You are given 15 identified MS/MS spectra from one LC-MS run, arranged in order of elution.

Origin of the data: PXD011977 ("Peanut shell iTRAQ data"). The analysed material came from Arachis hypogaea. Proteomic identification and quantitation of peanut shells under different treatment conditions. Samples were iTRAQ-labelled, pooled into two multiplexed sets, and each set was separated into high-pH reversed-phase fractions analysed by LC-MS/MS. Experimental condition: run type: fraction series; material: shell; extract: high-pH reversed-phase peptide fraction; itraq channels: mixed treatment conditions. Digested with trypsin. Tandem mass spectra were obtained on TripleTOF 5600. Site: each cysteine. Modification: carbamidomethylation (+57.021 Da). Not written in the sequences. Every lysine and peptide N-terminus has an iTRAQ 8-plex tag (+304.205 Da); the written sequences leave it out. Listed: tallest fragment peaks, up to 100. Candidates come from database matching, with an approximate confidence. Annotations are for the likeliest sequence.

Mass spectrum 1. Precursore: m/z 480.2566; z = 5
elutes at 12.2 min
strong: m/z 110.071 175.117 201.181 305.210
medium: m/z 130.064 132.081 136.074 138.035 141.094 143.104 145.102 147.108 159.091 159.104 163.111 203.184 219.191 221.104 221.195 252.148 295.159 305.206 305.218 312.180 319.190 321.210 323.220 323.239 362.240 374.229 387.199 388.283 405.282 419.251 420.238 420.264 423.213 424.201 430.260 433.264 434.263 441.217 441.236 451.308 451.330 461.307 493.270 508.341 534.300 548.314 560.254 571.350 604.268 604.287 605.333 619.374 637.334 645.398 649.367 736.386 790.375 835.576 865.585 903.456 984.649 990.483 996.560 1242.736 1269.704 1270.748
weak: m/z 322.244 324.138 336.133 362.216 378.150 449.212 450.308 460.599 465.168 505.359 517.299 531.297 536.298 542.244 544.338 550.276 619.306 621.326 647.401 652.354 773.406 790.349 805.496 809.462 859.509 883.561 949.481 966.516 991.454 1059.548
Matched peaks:
Imm-H: 110.071
Imm-Y: 136.074
Imm-W: 159.091
y1+: 175.117
y2+: 312.180
a1+: 405.282
y3-H2O+: 423.213
y3-NH3+: 424.201
b1+: 433.264
y3+: 441.217
b4++: 571.350
y4+: 604.287
y5+: 790.375
b2+: 865.585
y6+: 903.456
a3+: 984.649
y7+: 990.483
a5+: 1242.736
b5+: 1270.748
Candidate peptides:
  QKFEEHSIWYEHR, high
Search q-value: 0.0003
Precursor neutral mass: 2396.247 Da

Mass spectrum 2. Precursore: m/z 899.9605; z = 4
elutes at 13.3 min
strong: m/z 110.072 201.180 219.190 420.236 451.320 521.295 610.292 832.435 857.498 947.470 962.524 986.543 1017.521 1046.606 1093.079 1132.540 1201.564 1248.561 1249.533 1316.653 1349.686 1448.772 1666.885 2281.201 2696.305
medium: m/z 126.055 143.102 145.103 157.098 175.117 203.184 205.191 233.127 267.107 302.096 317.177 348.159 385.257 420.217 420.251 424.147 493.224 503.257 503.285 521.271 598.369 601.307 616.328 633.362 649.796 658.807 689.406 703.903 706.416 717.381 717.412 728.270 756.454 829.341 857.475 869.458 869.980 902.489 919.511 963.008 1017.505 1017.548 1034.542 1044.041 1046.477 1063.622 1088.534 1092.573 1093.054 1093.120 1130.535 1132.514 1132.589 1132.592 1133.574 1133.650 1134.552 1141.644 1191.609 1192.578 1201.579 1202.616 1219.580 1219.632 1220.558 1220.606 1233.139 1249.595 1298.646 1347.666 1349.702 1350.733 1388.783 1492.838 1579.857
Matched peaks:
y1+: 175.117
internal ADD: 302.096
y3+: 385.257
b9++: 610.292
b3-NH3+: 616.328
b3+: 633.362
b4-NH3+: 717.381
y18++: 869.458
b6+: 902.489
y20++: 962.524
b7+: 1017.521
y21++: 1044.041
y10-NH3+: 1046.606
y10+: 1063.622
y22++: 1092.573
y22++ iso1: 1093.079
b8+: 1132.540
y23-NH3++: 1132.589
y11-NH3+: 1133.650
b9-H2O+: 1201.579
b9+: 1219.580
y25++: 1233.139
b10-H2O+: 1298.646
b10+: 1316.653
y14-NH3+: 1388.783
y15+: 1492.838
y16+: 1579.857
y17+: 1666.885
y23+: 2281.201
Candidate peptides:
  GRDTPADDSPPPYSVASSSPSASPVTGPARPIR, high
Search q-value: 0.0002
Precursor neutral mass: 3595.813 Da

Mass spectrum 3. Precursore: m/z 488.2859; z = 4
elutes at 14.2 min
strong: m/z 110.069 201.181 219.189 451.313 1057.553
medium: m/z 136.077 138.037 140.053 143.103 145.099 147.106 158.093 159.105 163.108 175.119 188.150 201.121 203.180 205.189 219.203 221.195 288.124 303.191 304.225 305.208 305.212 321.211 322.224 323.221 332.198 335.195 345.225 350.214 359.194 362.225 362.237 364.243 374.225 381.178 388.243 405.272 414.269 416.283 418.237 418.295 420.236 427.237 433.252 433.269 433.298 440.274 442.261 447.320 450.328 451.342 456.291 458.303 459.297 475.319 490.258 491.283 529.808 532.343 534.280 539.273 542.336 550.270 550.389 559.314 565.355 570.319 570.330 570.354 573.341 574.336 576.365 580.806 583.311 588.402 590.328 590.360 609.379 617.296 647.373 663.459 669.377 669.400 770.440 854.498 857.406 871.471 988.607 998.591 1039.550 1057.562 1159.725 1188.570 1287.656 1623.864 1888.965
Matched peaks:
Imm-H: 110.069
tag ion: 305.212
b3++: 335.195
a1+: 405.272
b5-H2O++: 427.237
b1+: 433.269
y1+: 451.313
a2+: 542.336
y2+: 550.389
b2+: 570.330
y3+: 663.459
b3+: 669.400
b4+: 770.440
b7-H2O+: 1039.550
b7+: 1057.562
b8+: 1188.570
b9+: 1287.656
Candidate peptides:
  QHVTTEGMVLVK, high
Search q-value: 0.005
Precursor neutral mass: 1949.114 Da

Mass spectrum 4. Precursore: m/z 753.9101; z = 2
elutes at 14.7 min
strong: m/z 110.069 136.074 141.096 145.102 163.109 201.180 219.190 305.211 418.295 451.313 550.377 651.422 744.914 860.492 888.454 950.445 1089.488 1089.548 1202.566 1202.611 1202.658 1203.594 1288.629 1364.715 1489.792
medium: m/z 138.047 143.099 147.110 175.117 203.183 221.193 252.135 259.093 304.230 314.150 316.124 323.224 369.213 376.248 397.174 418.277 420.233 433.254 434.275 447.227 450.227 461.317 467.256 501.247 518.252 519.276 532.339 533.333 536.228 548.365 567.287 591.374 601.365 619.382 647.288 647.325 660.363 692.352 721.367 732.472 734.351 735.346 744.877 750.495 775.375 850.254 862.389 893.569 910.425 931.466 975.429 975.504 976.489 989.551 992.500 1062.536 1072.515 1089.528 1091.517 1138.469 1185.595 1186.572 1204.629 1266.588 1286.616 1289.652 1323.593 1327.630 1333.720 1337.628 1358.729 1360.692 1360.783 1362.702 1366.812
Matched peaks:
y1+: 175.117
tag ion: 305.211
b1+: 418.295
y5+: 447.227
y6-NH3+: 501.247
b2+: 532.339
a3+: 591.374
b3-H2O+: 601.365
b3+: 619.382
prec-H2O++: 744.914
y8+: 775.375
y9+: 888.454
y10+: 975.504
b6+: 989.551
y11-NH3+: 1072.515
y11+: 1089.528
b9+: 1204.629
Candidate peptides:
  LNSLQEASGGAR, high
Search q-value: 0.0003
Precursor neutral mass: 1505.806 Da

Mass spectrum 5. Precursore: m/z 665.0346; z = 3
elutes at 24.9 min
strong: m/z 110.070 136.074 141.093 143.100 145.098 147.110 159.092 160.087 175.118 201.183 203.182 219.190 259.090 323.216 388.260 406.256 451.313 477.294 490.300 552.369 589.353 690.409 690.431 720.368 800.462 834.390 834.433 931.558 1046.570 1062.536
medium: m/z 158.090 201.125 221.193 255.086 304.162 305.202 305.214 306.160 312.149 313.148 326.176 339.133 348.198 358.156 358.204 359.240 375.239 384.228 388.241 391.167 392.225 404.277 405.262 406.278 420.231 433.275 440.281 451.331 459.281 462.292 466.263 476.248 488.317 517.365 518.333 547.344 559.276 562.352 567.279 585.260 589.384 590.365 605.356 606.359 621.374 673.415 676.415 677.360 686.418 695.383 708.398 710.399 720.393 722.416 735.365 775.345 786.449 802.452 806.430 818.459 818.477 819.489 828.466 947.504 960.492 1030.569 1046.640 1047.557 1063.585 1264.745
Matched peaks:
y1-NH3+: 158.090
y1+: 175.118
tag ion: 305.214
y3-NH3+: 358.204
y3+: 375.239
b1+: 406.256
b2-H2O+: 459.281
b2+: 477.294
y4+: 488.317
b3+: 605.356
y6+: 690.409
b4+: 720.393
y7-H2O+: 800.462
a5+: 806.430
y7+: 818.477
b5+: 834.433
y8+: 931.558
b6+: 947.504
y9+: 1046.570
b7+: 1062.536
Candidate peptides:
  TAQDNIDLQTTILSR, high
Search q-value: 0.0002
Precursor neutral mass: 1992.082 Da

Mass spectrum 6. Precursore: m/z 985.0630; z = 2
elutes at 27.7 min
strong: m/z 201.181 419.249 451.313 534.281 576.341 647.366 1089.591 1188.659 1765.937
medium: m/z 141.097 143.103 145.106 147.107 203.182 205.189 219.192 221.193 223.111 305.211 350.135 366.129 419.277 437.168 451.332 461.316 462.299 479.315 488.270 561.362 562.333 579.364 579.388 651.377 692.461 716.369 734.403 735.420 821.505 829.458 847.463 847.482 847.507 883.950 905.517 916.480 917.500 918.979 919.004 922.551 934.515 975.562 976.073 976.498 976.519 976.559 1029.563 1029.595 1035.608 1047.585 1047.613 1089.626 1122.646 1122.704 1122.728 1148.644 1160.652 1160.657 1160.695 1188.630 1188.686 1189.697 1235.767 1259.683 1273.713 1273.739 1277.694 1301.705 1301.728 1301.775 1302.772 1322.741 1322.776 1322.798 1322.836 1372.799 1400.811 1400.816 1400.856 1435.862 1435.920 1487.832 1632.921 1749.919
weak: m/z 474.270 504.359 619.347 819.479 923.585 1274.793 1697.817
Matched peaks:
tag ion: 305.211
b1+: 419.249
y1+: 451.313
b2+: 534.281
y2-H2O+: 561.362
y2+: 579.388
b3+: 647.366
y3+: 692.461
b4+: 734.403
y4+: 821.505
b5-H2O+: 829.458
b5+: 847.482
y5-NH3+: 905.517
b6-NH3+: 917.500
y5+: 922.551
b6+: 934.515
prec-H2O++: 976.073
prec-NH3++: 976.559
b7-H2O+: 1029.595
b7+: 1047.613
y7+: 1122.646
b8+: 1148.644
y8+: 1235.767
b9-H2O+: 1259.683
b9+: 1277.694
y9+: 1322.776
y10+: 1435.862
Candidate peptides:
  NDISLSITELQK, fairly high
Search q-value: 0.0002
Precursor neutral mass: 1968.111 Da

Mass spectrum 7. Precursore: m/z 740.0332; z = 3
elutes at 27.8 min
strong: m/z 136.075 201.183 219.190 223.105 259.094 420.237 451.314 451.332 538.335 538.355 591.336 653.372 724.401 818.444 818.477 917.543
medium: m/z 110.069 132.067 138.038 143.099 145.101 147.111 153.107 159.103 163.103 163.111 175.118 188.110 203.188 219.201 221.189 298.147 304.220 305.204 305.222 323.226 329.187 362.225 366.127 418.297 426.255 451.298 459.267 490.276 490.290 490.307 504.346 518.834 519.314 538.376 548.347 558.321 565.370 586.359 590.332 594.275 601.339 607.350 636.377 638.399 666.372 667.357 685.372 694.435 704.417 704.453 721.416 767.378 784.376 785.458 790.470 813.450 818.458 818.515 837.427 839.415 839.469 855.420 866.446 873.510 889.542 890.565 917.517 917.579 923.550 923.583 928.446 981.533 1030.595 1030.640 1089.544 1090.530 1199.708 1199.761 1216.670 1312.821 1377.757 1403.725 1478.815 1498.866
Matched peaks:
Imm-H: 110.069
Imm-Y: 136.075
y1+: 175.118
b1+: 420.237
b3+: 666.372
y5+: 685.372
b4+: 813.450
y7+: 928.446
Candidate peptides:
  DVFFYQADDQHYIPR, fairly high
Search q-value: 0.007
Precursor neutral mass: 2217.078 Da

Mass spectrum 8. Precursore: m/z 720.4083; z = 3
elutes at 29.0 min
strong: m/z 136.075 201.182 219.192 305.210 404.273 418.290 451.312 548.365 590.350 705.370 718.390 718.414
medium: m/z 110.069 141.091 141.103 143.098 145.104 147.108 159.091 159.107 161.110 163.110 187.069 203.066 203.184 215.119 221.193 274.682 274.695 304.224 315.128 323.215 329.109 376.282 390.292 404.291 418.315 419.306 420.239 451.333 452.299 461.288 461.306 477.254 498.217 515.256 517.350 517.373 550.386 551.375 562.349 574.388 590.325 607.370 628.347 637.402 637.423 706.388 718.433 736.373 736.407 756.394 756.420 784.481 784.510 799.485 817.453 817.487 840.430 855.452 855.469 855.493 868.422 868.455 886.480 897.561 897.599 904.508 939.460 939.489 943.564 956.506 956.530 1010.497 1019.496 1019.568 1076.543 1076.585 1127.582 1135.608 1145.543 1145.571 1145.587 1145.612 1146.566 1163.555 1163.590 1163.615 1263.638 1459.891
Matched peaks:
a1+: 376.282
y1+: 451.312
b2+: 461.306
y2+: 550.386
a3+: 562.349
b3+: 590.350
y3+: 637.423
b4+: 718.414
y4+: 784.481
b5+: 817.487
b6-H2O+: 886.480
y5+: 897.561
b6+: 904.508
b8+: 1076.543
b9-H2O+: 1145.571
b9-NH3+: 1146.566
b9+: 1163.590
Candidate peptides:
  VGEQVSDGSVLFSVK, high
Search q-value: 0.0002
Precursor neutral mass: 2158.203 Da

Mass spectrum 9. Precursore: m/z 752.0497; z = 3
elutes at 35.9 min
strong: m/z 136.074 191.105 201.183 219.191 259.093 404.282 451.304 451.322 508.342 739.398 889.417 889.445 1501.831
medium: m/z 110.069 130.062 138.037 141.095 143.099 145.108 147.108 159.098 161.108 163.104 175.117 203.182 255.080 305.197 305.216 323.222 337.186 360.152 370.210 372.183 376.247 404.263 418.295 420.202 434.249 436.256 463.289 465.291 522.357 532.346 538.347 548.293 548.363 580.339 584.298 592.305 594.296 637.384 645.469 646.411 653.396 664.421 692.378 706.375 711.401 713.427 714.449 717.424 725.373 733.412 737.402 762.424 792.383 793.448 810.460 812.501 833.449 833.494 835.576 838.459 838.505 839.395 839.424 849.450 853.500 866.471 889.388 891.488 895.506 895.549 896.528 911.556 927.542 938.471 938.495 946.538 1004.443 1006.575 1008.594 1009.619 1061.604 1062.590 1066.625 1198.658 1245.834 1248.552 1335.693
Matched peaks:
y1+: 175.117
y3+: 420.202
b2+: 463.289
b4+: 739.398
a5+: 810.460
b5+: 838.459
y8+: 889.417
y9+: 1004.443
y11+: 1248.552
Candidate peptides:
  TGEFVPAPFDPASVDNMR, fairly high
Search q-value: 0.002
Precursor neutral mass: 2253.127 Da

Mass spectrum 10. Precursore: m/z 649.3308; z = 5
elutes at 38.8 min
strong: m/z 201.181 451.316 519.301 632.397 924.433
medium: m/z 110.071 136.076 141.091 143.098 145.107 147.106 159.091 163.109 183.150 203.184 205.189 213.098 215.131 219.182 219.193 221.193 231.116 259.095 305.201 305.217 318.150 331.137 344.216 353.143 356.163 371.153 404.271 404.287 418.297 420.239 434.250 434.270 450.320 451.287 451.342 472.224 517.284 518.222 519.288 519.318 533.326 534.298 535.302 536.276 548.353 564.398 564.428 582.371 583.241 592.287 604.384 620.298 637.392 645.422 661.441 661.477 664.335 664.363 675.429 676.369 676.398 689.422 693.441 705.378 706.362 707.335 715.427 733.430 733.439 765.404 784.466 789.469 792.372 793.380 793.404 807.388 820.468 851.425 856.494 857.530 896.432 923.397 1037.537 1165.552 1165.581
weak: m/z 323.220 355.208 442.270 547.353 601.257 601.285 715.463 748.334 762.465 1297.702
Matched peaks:
Imm-Y: 136.076
internal TPDG: 371.153
b1+: 404.287
y4-NH3++: 420.239
y1+: 451.316
internal PDGTF: 518.222
b2+: 519.301
y2+: 564.398
a3+: 604.384
b3+: 632.397
y3-H2O+: 675.429
y3+: 693.441
y10-NH3++: 706.362
b4-H2O+: 715.427
b4+: 733.439
y4+: 856.494
Candidate peptides:
  VDLTPDGTFTFSASAGSADNQYELK, fairly high
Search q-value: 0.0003
Precursor neutral mass: 3241.618 Da

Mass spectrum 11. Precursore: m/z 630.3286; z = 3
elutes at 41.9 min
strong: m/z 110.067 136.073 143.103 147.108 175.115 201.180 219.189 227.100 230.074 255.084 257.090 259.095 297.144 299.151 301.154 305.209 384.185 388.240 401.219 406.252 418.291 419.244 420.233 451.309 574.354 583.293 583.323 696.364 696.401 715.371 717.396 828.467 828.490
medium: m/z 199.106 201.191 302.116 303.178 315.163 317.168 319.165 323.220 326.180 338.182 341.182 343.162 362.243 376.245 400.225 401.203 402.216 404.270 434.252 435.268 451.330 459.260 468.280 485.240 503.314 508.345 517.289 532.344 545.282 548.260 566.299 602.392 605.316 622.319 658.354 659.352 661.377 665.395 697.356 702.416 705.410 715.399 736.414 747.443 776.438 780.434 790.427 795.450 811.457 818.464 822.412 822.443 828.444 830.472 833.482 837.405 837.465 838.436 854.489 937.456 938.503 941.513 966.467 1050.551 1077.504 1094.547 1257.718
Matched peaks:
Imm-Y: 136.073
y1+: 175.115
tag ion: 305.209
b1+: 420.233
y3+: 435.268
y4+: 566.299
b2+: 583.293
b3+: 696.401
b4+: 795.450
y8+: 966.467
y9-NH3+: 1077.504
y9+: 1094.547
Candidate peptides:
  DYIVQEGDVMLFR, fairly high
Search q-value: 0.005
Precursor neutral mass: 1887.964 Da

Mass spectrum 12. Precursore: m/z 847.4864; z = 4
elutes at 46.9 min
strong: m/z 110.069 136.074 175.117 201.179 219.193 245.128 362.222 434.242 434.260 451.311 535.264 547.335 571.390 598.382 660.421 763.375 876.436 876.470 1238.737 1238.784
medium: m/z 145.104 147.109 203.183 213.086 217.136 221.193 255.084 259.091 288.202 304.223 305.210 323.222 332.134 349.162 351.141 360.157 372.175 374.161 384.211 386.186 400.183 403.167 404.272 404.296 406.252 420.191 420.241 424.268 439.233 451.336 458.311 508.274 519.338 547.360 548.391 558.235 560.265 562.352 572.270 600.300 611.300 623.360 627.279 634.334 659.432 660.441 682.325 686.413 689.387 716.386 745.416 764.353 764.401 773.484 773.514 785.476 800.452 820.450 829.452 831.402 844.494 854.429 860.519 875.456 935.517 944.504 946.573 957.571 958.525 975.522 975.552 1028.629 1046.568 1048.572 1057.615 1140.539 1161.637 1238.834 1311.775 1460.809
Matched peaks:
Imm-H: 110.069
y1+: 175.117
y2+: 288.202
tag ion: 305.210
internal PNH: 349.162
a1+: 406.252
b1+: 434.260
y4+: 458.311
a2+: 519.338
b2+: 547.335
y11-H2O++: 562.352
y5+: 571.390
b3+: 660.421
y6+: 686.413
b4+: 773.514
y7+: 785.476
y9+: 957.571
y10+: 1028.629
b7-H2O+: 1057.615
y12+: 1238.737
b11+: 1460.809
Candidate peptides:
  EIILSTNSGQIGVLPNHAPIATAVDIGILR, fairly high
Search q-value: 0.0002
Precursor neutral mass: 3385.916 Da

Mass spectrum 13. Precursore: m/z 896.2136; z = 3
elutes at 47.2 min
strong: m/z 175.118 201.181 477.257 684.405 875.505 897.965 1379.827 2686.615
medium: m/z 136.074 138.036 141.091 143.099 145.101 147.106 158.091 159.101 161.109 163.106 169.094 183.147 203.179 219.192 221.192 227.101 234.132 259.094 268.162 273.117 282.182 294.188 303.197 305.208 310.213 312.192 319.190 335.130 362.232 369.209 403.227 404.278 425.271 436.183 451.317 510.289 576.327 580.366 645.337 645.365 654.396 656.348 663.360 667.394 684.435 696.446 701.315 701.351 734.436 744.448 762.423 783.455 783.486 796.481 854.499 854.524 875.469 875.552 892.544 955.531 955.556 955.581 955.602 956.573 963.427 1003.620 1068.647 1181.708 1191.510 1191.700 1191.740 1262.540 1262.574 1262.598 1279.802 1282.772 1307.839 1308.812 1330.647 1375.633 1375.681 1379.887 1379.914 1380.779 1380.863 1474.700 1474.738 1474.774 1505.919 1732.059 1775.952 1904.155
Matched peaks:
y1-NH3+: 158.091
y1+: 175.118
internal AVP: 268.162
y2-NH3+: 273.117
internal PAI: 282.182
internal PTL: 312.192
b1+: 362.232
internal TAVP: 369.209
y3+: 403.227
internal PTLL: 425.271
b2+: 477.257
internal PAILD: 510.289
b3+: 576.327
b4-H2O+: 645.337
b7++: 654.396
b4+: 663.360
y6+: 684.405
a5+: 734.436
b9-H2O++: 744.448
b5+: 762.423
y7+: 783.486
y8+: 854.499
b6+: 875.505
y9+: 955.556
y16-H2O++: 1003.620
y10+: 1068.647
y11+: 1181.708
y12+: 1282.772
b7+: 1307.839
y13+: 1379.827
b9+: 1505.919
b11+: 1732.059
b13+: 1904.155
prec+: 2686.615
Candidate peptides:
  GDVSVLKPTLLTAVPAILDR, high
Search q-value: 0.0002
Precursor neutral mass: 2685.619 Da

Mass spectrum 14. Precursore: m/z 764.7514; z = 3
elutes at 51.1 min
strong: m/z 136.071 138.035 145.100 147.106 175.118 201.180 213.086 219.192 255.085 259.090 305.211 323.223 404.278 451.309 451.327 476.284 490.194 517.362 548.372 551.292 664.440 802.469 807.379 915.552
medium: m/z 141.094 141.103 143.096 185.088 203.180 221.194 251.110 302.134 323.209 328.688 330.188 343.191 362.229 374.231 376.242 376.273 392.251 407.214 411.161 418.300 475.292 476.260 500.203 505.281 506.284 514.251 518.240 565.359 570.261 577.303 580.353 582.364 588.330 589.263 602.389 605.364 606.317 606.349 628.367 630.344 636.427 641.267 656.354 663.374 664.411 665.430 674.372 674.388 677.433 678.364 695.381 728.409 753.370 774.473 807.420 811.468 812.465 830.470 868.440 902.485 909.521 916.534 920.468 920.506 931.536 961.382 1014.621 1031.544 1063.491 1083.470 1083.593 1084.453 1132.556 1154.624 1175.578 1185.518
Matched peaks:
y1+: 175.118
b1+: 376.242
y4+: 506.284
y5+: 577.303
b3-H2O+: 588.330
b3+: 606.349
y6+: 678.364
a5+: 774.473
b5+: 802.469
y7+: 807.420
y8-H2O+: 902.485
b6+: 915.552
y8+: 920.506
b7+: 1014.621
y9-NH3+: 1031.544
y10-NH3+: 1132.556
Candidate peptides:
  AETPVIVETQIETAMLSR, fairly high
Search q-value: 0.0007
Precursor neutral mass: 2291.232 Da

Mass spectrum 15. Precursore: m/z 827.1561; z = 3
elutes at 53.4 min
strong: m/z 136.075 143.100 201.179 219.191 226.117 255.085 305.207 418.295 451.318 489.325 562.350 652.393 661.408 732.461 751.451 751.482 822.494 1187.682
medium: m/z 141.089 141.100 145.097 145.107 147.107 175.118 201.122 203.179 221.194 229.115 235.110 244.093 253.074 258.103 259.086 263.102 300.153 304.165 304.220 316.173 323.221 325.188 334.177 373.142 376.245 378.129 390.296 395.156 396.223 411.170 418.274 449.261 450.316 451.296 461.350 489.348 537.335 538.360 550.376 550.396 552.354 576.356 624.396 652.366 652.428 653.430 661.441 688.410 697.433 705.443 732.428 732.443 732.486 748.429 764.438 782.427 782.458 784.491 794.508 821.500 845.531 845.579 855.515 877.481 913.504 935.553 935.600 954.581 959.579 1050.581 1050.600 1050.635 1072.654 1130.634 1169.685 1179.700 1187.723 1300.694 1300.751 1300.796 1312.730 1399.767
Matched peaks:
internal PQV: 325.188
internal SFV: 334.177
internal PQVA: 396.223
b2+: 449.261
y1+: 451.318
y2+: 550.396
b3+: 562.350
b4+: 661.408
b5+: 732.461
y4+: 784.491
prec-NH3+++: 821.500
b6+: 845.531
y5+: 855.515
y6+: 954.581
b7+: 959.579
b8+: 1072.654
b9-H2O+: 1169.685
y8+: 1179.700
b9+: 1187.682
b10+: 1300.796
Candidate peptides:
  SGLVALNLDLPQVASFVK, high
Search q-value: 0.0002
Precursor neutral mass: 2478.446 Da